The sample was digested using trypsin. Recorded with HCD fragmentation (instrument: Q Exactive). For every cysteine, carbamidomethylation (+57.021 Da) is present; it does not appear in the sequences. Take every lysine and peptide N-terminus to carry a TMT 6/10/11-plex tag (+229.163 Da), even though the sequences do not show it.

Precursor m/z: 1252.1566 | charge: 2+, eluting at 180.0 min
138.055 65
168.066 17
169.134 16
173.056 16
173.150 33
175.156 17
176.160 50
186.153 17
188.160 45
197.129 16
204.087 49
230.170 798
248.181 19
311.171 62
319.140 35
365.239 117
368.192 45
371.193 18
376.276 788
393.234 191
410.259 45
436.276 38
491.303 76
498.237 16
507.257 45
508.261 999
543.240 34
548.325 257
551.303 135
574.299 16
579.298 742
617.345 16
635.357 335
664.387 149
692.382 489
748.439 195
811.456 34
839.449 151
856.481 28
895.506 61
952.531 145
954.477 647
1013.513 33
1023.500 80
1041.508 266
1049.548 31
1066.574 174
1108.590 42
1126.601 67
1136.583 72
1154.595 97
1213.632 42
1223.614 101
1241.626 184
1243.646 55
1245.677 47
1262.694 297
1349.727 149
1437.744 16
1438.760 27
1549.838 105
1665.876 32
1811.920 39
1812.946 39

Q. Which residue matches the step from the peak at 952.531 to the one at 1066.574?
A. The residue matching the gap of 114.043 is asparagine (N), residue mass 114.043.

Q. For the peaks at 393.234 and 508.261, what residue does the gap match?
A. Gap: 115.027 | Match: aspartate (D) | Residue mass: 115.027

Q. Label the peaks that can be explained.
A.
169.134 → int PV-CO
173.056 → int GD
197.129 → int PV
230.170 → intact tag
311.171 → int PVN
319.140 → int NGF
365.239 → a1
368.192 → int PVNG
376.276 → y1
393.234 → b1
491.303 → y2
508.261 → b2
548.325 → y3
551.303 → a3
579.298 → b3
617.345 → y4-H2O
635.357 → y4
664.387 → a4
692.382 → b4
748.439 → y5
811.456 → a5
839.449 → b5
895.506 → y6
952.531 → y7
954.477 → b6
1013.513 → a7
1023.500 → b7-H2O
1041.508 → b7
1049.548 → y8-NH3
1066.574 → y8
1126.601 → a8
1136.583 → b8-H2O
1154.595 → b8
1213.632 → a9
1223.614 → b9-H2O
1241.626 → b9
1243.646 → precursor-NH3^2+
1245.677 → y10-NH3
1262.694 → y10
1349.727 → y11
1437.744 → b11
1438.760 → b11 iso1
1549.838 → y13

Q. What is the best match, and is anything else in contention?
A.
1. YDAIFDSLSPVNGFLSGDK	high, 99%